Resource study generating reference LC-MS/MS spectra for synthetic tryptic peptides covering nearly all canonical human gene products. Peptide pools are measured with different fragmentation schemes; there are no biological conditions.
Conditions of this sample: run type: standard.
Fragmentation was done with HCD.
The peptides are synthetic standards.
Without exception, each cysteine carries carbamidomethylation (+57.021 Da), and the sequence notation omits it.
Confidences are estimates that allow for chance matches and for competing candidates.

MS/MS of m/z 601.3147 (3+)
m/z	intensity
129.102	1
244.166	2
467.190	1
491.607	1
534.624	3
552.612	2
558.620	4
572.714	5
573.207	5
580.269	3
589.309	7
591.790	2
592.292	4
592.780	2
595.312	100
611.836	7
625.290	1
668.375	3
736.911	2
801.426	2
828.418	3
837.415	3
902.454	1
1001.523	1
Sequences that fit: {"EAEHLGTSSSLHLRHK": "90%"}
Modifications: none
Monoisotopic mass: 1800.9231 Da
Cleavages seen: 6 of 15
Measured neutral mass: 1800.922 Da
Residues whose order the peaks leave open: E1-A2, G6-H12, L13-H15
Annotated peaks:
* 611.836 = y11++
* 668.375 = y12++
* 736.911 = y13++
* 491.607 = y13+++
* 801.426 = y14++
* 534.624 = y14+++
* 467.190 = b4
* 580.269 = b5
* 625.290 = b12++
* 828.418 = b15++
* 129.102 = y1-H2O
* 595.312 = prec-H2O+++